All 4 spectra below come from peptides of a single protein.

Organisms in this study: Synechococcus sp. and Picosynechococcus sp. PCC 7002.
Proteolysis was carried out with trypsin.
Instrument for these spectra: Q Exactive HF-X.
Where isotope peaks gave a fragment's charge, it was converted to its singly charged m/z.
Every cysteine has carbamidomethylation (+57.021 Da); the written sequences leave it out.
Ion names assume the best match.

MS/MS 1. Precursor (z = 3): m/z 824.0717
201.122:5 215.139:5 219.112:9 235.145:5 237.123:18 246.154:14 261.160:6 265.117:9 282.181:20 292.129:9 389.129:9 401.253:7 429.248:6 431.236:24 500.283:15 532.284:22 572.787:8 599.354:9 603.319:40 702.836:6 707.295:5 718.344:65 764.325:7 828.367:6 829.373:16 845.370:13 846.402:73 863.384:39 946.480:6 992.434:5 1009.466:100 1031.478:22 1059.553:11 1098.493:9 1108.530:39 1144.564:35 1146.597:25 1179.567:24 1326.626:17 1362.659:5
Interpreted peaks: 246.154 y2 +AR, 431.236 y4 +GQ, 532.284 y5 +T, 603.319 y6 +A, 718.344 y7 +D, 846.402 y8 +Q, 1009.466 y9 +Y, 1108.530 y10 +V, 1179.567 y11 +A, 1326.626 y12 +F, 946.480 y18²⁺, 265.117 b2 +TY, 707.295 b6, 764.325 b7 +G, 863.384 b8 +V, 1031.478 b10 +PA, 1144.564 b11 +L, 1362.659 b13 +FA, 829.373 y8-NH3, 992.434 y9-NH3, 845.370 b8-H2O, 237.123 a2, 219.112 internal FA, 261.160 internal LF, 282.181 internal PAL, 292.129 internal YQ, 429.248 internal PALF, 500.283 internal PALFA, 599.354 internal PALFAV
Rank 1: TYEQGQGVPALFAVYQDATGQAR
Probability correct: 99%
Alternative assignments: none close

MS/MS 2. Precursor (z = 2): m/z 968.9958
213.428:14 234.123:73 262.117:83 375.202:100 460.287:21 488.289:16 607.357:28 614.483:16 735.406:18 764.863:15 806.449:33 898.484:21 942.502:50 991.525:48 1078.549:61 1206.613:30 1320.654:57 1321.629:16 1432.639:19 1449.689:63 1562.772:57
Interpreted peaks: 460.287 y4, 607.357 y5 +F, 735.406 y6 +Q, 806.449 y7 +A, 991.525 y9 +GQ, 1078.549 y10 +S, 1206.613 y11 +Q, 1320.654 y12 +N, 1449.689 y13 +E, 1562.772 y14 +L, 262.117 b2 +NF, 375.202 b3 +I, 488.289 b4 +L, 234.123 a2
Rank 1: NFILENQSGQAQFTAIR
Probability correct: 99%
Alternative assignments: none close

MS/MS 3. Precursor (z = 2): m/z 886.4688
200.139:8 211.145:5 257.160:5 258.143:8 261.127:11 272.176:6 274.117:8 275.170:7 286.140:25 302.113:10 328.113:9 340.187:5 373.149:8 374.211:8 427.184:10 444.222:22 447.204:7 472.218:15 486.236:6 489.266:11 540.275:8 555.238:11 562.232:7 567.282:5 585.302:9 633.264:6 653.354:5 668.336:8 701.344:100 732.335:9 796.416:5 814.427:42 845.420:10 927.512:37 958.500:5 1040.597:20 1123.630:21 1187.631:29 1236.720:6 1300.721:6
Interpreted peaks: 275.170 y2 +QK, 489.266 y4 +DV, 701.344 y6 +PD, 814.427 y7 +L, 927.512 y8 +L, 1040.597 y9 +I, 1187.631 y10 +M[Oxidation], 1300.721 y11 +I, 286.140 b3 +VAD, 472.218 b4 +W, 585.302 b5 +I, 732.335 b6 +M[Oxidation], 845.420 b7 +I, 958.500 b8 +L, 257.160 y2-H2O, 796.416 y7-H2O, 1123.630 y10-CH4SO, 1236.720 y11-CH4SO, 668.336 b6-CH4SO, 258.143 a3, 444.222 a4, 211.145 internal LP, 261.127 internal IM[Oxidation], 274.117 internal DW-CO, 302.113 internal DW, 328.113 internal PDD, 373.149 internal ADW, 374.211 internal IM[Oxidation]I, 427.184 internal PDDV, 447.204 internal WIM[Oxidation], 486.236 internal ADWI, 555.238 internal PDDVQ, 562.232 internal DWIM[Oxidation]
Rank 1: VADWIM[Oxidation]ILLPDDVQK
Probability correct: 99%
Alternative assignments: none close

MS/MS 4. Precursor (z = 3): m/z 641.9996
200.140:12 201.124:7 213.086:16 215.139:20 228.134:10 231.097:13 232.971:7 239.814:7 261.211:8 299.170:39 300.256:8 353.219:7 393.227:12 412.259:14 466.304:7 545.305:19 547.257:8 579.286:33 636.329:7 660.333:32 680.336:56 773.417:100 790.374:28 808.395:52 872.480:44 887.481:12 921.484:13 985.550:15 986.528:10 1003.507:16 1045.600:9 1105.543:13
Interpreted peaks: 393.227 y3 +FAR, 579.286 y5 +GE, 680.336 y6 +T, 808.395 y7 +Q, 921.484 y8 +I, 547.257 b5, 660.333 b6 +I, 773.417 b7 +L, 1003.507 b9 +TE, 790.374 y7-H2O, 636.329 parent-NH3³⁺, 213.086 internal TE-H2O, 215.139 internal LT, 231.097 internal TE
Rank 1: AAM[Oxidation]KEILTEIQTGEFAR
Probability correct: 99%
Alternative assignments: none close

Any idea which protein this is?
Ketol-acid reductoisomerase (NADP(+)) (ilvC, B1XL20, Picosynechococcus sp.).

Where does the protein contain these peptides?
VADWIMILLPDDVQK (73-87), TYEQGQGVPALFAVYQDATGQAR (140-162), AAMKEILTEIQTGEFAR (273-289), NFILENQSGQAQFTAIR (290-306).

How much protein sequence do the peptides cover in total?
22% of the sequence (72 out of 331 residues).